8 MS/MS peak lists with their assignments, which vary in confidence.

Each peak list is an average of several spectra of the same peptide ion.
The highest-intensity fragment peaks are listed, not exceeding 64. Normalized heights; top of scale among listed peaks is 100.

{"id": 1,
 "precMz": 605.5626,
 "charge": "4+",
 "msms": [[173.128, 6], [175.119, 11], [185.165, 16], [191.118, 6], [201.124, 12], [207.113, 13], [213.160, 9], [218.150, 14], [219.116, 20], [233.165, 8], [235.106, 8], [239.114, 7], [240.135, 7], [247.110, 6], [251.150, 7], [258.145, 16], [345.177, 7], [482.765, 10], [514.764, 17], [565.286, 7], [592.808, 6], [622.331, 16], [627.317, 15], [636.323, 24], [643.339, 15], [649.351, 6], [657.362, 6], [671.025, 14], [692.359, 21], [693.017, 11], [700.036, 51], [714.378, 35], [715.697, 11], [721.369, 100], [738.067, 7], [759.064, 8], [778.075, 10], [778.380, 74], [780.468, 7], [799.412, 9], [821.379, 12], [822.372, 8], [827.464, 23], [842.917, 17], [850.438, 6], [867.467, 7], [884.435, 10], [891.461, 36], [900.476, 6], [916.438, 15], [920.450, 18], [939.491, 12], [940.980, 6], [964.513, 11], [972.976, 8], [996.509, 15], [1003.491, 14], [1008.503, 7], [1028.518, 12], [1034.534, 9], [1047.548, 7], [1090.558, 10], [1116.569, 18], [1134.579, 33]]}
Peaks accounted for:
201.124  y2-NH3+
218.150  y2+
240.135  b3-H2O+
258.145  b3+
345.177  b4+
482.765  y9-CH4SO++
514.764  y9++
565.286  y10++
643.339  y17+++
657.362  y6-CH4SO+
692.359  y18+++
714.378  y7-CH4SO+
759.064  y20+++
778.075  y21+++
778.380  y7+
827.464  y8-CH4SO+
891.461  y8+
964.513  y9-CH4SO+
1028.518  y9+
Proposed peptides:
* SGISFVDRSEVLTHIGNEM(ox)LAK [confident, 99%]

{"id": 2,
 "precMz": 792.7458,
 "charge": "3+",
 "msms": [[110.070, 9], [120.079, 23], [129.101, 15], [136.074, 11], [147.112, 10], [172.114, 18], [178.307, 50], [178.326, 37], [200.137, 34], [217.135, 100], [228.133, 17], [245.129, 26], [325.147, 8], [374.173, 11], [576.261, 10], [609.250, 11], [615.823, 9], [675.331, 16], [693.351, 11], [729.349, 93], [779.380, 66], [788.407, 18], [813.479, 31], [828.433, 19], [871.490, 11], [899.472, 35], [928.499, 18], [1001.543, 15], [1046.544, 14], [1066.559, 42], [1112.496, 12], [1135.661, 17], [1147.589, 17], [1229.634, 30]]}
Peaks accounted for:
120.079  F immonium
129.101  y1-H2O+
147.112  y1+
576.261  y5+
675.331  y6+
788.407  y7+
828.433  b7+
871.490  a8+
899.472  b8+
1046.544  b9+
1147.589  b10+
1229.634  y12+
Proposed peptides:
* RQLLEGMAFTPGSTVIVDQGEK [probable, 90%]

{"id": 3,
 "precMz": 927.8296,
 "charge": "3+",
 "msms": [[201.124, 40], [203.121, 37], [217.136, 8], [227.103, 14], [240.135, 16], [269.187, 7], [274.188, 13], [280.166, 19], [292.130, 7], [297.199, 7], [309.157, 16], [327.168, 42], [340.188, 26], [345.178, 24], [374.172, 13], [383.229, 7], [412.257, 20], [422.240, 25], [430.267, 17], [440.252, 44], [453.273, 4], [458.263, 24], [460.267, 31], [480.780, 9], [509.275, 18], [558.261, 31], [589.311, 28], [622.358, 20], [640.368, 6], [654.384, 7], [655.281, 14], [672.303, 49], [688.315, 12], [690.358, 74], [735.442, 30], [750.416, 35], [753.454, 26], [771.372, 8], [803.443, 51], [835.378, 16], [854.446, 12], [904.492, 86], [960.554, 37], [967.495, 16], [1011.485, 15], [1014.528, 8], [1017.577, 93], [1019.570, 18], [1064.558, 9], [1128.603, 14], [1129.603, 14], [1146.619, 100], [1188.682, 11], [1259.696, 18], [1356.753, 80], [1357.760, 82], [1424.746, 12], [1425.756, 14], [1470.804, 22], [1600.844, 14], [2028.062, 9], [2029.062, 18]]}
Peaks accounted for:
201.124  b2+
240.135  b3-H2O+
274.188  y2+
327.168  b4-H2O+
340.188  int(PIE)
345.178  b4+
430.267  a5+
440.252  b5-H2O+
453.273  int(PIEL)
458.263  b5+
460.267  y3+
558.261  int(PLSME)
589.311  y4+
654.384  b7+
690.358  y5+
735.442  b8-H2O+
753.454  b8+
803.443  y6+
904.492  y7+
1017.577  y8+
1064.558  y18++
1128.603  y9-H2O+
1129.603  y9-NH3+
1146.619  y9+
1259.696  y10+
1356.753  y11+
1357.760  y11+ M+1
Proposed peptides:
* SLGSLPVVPLSMEN(deam)PIELTLTEWVR [confident, 99%]

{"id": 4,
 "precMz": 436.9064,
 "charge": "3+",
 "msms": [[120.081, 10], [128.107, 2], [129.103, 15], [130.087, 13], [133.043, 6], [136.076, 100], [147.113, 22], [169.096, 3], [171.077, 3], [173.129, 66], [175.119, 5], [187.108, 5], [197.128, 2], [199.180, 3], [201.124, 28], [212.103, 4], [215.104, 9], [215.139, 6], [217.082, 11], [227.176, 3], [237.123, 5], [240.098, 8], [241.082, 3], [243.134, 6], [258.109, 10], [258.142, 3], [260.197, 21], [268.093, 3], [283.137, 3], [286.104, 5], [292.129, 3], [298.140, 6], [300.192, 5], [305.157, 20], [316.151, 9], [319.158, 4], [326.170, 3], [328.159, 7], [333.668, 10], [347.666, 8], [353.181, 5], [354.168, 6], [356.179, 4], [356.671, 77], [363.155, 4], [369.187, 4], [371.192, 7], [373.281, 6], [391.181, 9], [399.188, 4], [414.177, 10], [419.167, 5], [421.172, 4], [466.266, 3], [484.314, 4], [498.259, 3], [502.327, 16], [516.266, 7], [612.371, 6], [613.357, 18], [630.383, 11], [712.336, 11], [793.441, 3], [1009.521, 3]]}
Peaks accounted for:
129.103  y1-H2O+
130.087  y1-NH3+
136.076  Y immonium
147.113  y1+
173.129  a2+
187.108  int(VD-CO)
199.180  int(IL-CO)
201.124  b2+
215.104  int(VD)
215.139  int(EI-CO)
217.082  int(DT)
227.176  int(IL)
240.098  int(QE-H2O)
243.134  int(EI)
258.109  int(QE)
260.197  y2+
292.129  int(YQ)
298.140  int(VDT-H2O)
300.192  b3+
316.151  int(VDT)
353.181  int(QEI-H2O)
371.192  int(QEI)
373.281  y3+
421.172  int(YQE)
484.314  y4-H2O+
498.259  b5-H2O+
502.327  y4+
516.266  b5+
612.371  y5-H2O+
613.357  y5-NH3+
630.383  y5+
793.441  y6+
1009.521  y8+
Proposed peptides:
* SLVDTYQEILK [confident, 99%]

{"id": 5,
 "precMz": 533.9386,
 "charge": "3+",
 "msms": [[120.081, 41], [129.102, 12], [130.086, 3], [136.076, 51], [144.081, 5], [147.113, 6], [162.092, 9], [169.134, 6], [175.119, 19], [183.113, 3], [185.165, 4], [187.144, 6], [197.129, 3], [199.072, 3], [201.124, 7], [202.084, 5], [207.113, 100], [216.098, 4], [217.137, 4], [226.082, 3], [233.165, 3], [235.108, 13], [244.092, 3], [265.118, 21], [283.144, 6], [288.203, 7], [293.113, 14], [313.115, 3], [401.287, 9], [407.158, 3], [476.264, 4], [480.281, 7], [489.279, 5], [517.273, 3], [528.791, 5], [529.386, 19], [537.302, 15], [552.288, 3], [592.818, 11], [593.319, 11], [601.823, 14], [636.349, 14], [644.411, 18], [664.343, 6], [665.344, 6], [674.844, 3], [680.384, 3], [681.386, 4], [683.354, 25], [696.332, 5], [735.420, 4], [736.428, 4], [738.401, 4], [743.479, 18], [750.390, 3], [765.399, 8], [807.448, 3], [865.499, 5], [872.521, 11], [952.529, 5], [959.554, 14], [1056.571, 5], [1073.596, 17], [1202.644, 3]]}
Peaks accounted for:
120.081  F immonium
136.076  Y immonium
175.119  y1+
202.084  int(NS)
207.113  a2+
216.098  int(EN-CO)
226.082  int(EN-H2O)
235.108  b2+
244.092  int(EN)
265.118  int(YE-CO)
288.203  y2+
293.113  int(YE)
401.287  y3+
407.158  int(YEN)
480.281  y8++
528.791  y9-NH3++
529.386  y4+
537.302  y9++
592.818  y10-H2O++
593.319  y10-H2O++ M+1
601.823  y10++
644.411  y5+
674.844  y11-NH3++
683.354  y11++
743.479  y6+
872.521  y7+
959.554  y8+
1056.571  y9-NH3+
1073.596  y9+
1202.644  y10+
Proposed peptides:
* SFYENSEVDKLLR [confident, 99%]

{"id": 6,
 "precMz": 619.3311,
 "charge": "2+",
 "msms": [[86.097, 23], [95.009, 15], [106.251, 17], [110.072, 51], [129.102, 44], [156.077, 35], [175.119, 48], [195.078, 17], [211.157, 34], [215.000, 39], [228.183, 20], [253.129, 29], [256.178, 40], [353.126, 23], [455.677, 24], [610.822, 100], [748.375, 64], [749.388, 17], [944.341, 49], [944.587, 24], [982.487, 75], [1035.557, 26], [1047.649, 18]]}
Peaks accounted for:
110.072  H immonium
175.119  y1+
228.183  a2+
256.178  b2+
610.822  prec-NH3++
748.375  y7+
749.388  y7+ M+1
982.487  y9+
Proposed peptides:
* RVPHPAYGNAR [probable, 90%]

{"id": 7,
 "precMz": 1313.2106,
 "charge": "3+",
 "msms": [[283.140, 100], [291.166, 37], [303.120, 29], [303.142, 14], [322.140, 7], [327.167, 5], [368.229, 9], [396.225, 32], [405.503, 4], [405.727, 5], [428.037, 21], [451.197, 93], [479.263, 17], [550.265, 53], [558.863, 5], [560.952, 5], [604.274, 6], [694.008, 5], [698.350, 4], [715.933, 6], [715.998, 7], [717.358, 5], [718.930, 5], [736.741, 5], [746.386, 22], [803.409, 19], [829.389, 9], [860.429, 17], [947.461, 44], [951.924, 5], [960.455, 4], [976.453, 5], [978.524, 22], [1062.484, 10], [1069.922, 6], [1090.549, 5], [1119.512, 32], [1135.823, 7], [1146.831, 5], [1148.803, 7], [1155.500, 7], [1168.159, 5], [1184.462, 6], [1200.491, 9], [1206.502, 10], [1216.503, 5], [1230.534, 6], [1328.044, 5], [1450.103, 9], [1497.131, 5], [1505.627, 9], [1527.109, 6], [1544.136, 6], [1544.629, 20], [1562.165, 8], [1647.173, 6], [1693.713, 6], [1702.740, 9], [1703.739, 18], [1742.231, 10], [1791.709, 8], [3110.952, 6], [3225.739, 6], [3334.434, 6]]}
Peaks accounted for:
283.140  int(PGQ)
291.166  y3+
322.140  b3+
396.225  int(PGQI)
451.197  y4+
550.265  y5+
604.274  b6+
717.358  b7+
746.386  y7+
803.409  y8+
860.429  y9+
947.461  y10+
1062.484  y11+
1119.512  y12+
1230.534  y13-NH3+
Proposed peptides:
* SAYPGQITSNM(ox)FC(cam)AGYLEGGKDS(ph)C(cam)QGDSGGPVVC(cam)SGK [possible, 60%]
* SAYPGQITS(ph)NM(ox)FC(cam)AGYLEGGKDSC(cam)QGDSGGPVVC(cam)SGK [unlikely, 15%]
* SAYPGQIT(ph)SNM(ox)FC(cam)AGYLEGGKDSC(cam)QGDSGGPVVC(cam)SGK [unlikely, 10%]
The site of the modification is ambiguous.

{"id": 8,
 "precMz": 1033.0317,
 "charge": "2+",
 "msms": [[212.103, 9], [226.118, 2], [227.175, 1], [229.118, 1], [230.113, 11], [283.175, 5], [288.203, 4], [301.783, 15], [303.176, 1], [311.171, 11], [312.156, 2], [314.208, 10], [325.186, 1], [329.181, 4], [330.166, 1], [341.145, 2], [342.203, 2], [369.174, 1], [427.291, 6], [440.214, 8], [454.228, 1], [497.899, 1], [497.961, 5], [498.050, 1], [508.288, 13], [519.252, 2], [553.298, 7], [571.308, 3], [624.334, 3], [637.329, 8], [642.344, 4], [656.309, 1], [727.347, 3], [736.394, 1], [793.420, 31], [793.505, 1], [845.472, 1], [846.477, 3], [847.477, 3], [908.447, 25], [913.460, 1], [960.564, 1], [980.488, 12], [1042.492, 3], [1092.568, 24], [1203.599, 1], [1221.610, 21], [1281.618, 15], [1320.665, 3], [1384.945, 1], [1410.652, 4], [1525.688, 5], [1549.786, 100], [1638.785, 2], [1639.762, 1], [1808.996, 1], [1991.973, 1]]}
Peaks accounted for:
212.103  int(AAS-H2O)
230.113  int(AAS)
303.176  y2+
314.208  b3+
342.203  int(LLD)
369.174  int(EPAA)
427.291  b4+
519.252  y4+
656.309  y5+
727.347  y6+
1042.492  y9+
1281.618  y12+
1410.652  y13+
1525.688  y14+
1638.785  y15+
1639.762  y15+ M+1
Proposed peptides:
* SLLLLDEPAASLDAHSEQR [confident, 99%]

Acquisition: Biological source: Escherichia coli. For these spectra the fragmentation method was HCD.